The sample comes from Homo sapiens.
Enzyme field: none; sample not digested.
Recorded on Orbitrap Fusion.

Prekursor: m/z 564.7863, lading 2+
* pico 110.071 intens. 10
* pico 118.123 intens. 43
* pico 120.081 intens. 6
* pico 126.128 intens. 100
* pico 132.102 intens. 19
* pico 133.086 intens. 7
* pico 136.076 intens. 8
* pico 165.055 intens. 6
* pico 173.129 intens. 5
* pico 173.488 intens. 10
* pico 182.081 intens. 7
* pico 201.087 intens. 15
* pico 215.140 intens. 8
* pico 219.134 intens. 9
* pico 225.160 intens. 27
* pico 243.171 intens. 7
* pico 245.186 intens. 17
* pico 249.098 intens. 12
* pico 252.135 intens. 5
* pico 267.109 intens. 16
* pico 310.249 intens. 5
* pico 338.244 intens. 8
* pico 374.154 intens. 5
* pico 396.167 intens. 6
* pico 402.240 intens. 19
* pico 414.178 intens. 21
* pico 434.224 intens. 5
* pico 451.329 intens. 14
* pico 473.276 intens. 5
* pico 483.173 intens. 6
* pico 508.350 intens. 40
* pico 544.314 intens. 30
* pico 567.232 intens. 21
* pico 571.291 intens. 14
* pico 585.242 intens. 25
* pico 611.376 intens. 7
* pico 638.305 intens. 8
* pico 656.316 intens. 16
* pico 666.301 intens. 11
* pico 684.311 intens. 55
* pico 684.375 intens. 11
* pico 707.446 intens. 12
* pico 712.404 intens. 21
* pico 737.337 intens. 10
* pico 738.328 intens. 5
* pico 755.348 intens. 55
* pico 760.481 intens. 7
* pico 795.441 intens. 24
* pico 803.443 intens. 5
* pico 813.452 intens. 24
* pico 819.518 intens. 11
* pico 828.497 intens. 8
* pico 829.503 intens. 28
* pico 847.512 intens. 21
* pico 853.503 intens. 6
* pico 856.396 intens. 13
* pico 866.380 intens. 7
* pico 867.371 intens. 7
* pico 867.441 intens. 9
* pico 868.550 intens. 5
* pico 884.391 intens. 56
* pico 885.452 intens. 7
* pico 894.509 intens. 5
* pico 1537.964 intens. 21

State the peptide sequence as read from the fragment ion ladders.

Precursor m/z = 564.7863, charge = 2+, neutral mass = 1127.558 Da.

Series: b; read from: N-terminus; start: a proton (1.007):
b2 267.109: +266.102 = maybe E + H; order not shown
b3 414.178: +147.069 = F
b5 585.242: +171.064 = maybe G + N; order not shown
b6 684.311: +99.069 = V
b7 755.348: +71.037 = A
b8 884.391: +129.043 = E
Beyond the last b ion, up to the whole peptide (MH+, less water): 226.16 = possibly L/I + L/I

That gives [266.102]F[171.064]VAE[226.16]; these steps do not settle the rest.

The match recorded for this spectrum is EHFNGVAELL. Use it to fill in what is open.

266.102: EH, 266.102 by calculation
171.064: NG, 171.064 by calculation
226.16: LL, 226.168 by calculation
Its calculated mass is 1127.561 Da, and the precursor gives 1127.558.

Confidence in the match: 99%
Fragment matches:
132.102  y1
245.186  y2
267.109  b2
414.178  b3
585.242  b5
684.311  b6
755.348  b7
884.391  b8
249.098  b2-H2O
396.167  b3-H2O
567.232  b5-H2O
666.301  b6-H2O
737.337  b7-H2O
738.328  b7-NH3
866.380  b8-H2O
867.371  b8-NH3
656.316  a6
856.396  a8
110.071  immonium H
120.081  immonium F